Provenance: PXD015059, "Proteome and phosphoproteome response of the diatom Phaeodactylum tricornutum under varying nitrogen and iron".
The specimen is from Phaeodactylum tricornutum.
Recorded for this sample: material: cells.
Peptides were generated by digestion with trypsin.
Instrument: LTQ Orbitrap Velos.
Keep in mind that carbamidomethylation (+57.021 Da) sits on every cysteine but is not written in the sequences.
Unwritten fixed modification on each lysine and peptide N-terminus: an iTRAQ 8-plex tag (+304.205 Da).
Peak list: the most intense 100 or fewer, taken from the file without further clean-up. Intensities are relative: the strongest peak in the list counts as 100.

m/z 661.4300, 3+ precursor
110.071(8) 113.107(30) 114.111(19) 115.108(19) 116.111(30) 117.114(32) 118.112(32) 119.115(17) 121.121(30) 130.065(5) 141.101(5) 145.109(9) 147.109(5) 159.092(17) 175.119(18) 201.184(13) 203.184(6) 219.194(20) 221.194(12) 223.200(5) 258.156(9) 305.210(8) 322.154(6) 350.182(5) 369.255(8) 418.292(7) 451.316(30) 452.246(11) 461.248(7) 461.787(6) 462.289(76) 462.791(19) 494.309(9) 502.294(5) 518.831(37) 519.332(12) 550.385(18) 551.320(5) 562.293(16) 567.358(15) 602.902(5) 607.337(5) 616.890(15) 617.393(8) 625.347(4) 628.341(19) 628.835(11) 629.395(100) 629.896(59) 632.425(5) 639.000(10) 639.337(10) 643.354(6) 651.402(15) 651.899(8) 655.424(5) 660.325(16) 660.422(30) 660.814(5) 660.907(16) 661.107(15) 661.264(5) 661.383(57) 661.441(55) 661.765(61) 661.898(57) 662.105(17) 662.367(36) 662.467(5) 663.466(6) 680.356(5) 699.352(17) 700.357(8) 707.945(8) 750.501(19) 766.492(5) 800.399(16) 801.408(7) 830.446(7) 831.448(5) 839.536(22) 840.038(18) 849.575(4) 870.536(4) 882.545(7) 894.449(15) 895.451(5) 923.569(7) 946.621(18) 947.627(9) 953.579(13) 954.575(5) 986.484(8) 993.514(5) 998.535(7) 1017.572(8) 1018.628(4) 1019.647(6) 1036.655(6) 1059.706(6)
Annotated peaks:
mz,ion
113.107,reporter ion
114.111,reporter ion
115.108,reporter ion
116.111,reporter ion
117.114,reporter ion
118.112,reporter ion
119.115,reporter ion
121.121,reporter ion
305.210,tag ion
369.255,b1^2
451.316,y1
462.289,b3^2
462.791,b3^2 M+1
518.831,b4^2
519.332,b4^2 M+1
550.385,y2
567.358,b5^2
616.890,b6^2
617.393,b6^2 M+1
651.402,b7-H2O^2
651.899,b7-H2O^2 M+1
655.424,precursor-H2O^3
663.466,y3
707.945,b8-H2O^2
750.501,y4
766.492,b9^2
849.575,y5
923.569,b3
946.621,y6
947.627,y6 M+1
1036.655,b4
1059.706,y7
Peptide call: KADLPVSIVK - secure
Modified residues: only the fixed ones | Formula: C70[13C]21H160N21[15N]3O23 | Calculated mass: 1981.2704 Da | Error: -1.1 ppm | Bond coverage: 8 of 9 | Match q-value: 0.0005 | Protein match: Gelsolin-like domain-containing protein (PTTT1_LOCUS46914, A0A8J9TCT6) | Taxon: Phaeodactylum tricornutum | Order taken from the database: A2-D3